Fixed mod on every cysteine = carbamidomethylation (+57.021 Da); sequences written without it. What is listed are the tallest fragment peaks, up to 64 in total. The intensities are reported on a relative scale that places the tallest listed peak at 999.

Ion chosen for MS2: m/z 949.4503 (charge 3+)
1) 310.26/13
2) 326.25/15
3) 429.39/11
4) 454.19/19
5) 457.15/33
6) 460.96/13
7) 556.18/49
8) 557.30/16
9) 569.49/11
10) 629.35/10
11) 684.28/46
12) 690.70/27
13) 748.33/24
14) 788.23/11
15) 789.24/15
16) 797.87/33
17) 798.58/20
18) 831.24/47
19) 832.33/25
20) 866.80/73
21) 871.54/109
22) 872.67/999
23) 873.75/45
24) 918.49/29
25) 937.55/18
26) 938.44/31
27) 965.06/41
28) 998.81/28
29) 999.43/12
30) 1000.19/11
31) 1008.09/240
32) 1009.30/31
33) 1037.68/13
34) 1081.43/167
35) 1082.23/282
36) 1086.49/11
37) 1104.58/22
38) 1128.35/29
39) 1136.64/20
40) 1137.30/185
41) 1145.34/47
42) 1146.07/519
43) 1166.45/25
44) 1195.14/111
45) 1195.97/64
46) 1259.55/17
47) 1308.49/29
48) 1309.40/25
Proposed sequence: DDPEVQFSWFVDDVEVHTAQTKPR with an M+1 precursor
Confidence: 90%
Mods: none
Chemical formula: C127H185N33O42
Monoisotopic mass: 2844.3355 Da
Matched intensity: 58%
Measured neutral mass: 2845.329 Da (M+1 peak)
Order not shown by the fragments: P3-E4, D13-V16, H17-A19, Q20-R24
Ions assigned:
872.67 → y22^3
1008.09 → y17^2
1137.30 → y19-17^2
1081.43 → y18^2
1195.14 → y20^2
871.54 → y15^2
556.18 → b5
684.28 → b6
457.15 → b4
797.87 → y14^2
938.44 → y8
918.49 → b8
690.70 → y12^2
748.33 → y13^2
1104.58 → b9
557.30 → b5+i
629.35 → y5

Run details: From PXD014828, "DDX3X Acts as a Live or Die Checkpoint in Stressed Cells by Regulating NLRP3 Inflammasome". The sample was sourced from Mus musculus. The study asks how stress granules and the NLRP3 inflammasome compete for the helicase DDX3X to decide between cell survival and pyroptosis in stressed macrophages. Proteins co-immunoprecipitated from mouse bone marrow-derived macrophage lysates were identified by LC-MS/MS in two biologically independent samples. Conditions of this sample: material: bone marrow-derived macrophages; extract: antibody immunoprecipitate, in-gel trypsin/LysC digest. Proteins were digested with trypsin. Instrument: Q Exactive. Expect fragment mass errors of up to 0.5 m/z.